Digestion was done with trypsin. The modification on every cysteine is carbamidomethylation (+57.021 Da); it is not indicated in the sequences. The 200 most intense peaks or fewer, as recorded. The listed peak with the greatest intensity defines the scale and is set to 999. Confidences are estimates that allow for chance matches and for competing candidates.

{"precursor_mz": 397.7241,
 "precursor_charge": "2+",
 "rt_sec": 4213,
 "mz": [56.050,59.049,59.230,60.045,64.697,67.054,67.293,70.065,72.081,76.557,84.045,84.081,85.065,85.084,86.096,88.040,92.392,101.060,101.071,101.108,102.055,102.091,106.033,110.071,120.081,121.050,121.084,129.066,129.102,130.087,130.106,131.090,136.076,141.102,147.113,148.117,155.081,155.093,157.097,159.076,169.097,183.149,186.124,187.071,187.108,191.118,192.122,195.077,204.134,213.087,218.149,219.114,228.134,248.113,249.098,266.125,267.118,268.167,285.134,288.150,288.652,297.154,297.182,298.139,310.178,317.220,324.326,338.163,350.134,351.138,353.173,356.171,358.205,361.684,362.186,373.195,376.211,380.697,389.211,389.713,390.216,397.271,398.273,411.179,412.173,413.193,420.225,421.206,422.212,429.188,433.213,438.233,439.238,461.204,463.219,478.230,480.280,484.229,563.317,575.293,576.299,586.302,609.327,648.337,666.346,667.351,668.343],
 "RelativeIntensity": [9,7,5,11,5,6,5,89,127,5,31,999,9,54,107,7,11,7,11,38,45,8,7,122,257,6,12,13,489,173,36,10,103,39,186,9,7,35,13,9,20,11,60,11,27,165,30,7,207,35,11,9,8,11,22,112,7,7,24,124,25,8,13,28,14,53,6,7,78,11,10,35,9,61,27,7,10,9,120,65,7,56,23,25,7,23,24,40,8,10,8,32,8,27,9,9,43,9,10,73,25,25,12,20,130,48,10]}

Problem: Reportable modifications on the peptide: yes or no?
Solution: Modifications to report: none.

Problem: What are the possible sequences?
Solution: KGEYLGK [confident, 99%]

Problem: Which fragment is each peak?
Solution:
immonium K-17 84.08
y1-18 129.10
y2 204.13
y1 147.11
y1-17 130.09
y6 666.35
prec-17(2+) 389.21
immonium L/I 86.10
immonium Y 136.08
internal-GEY 350.13
prec-17(2+) M+1 389.71
b2 186.12
immonium K-17 M+1 85.08
y3 317.22
y6 M+1 667.35
immonium E 102.06
y4 480.28
a1 101.11
y1-18 M+1 130.11
immonium E-18 84.05
b3-17 298.14
y2-17 187.11
b4-17 461.20
b2-17 169.10
b6 648.34
y5 609.33
internal-GEY M+1 351.14
y1-17 M+1 131.09
y1 M+1 148.12
internal-GEYL 463.22
b4 478.23
b3-18 297.15
prec-17(2+) M+2 390.22

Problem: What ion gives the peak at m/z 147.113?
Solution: The peak at m/z 147.113 belongs to y1, i.e. the last residue (K), charge 1+.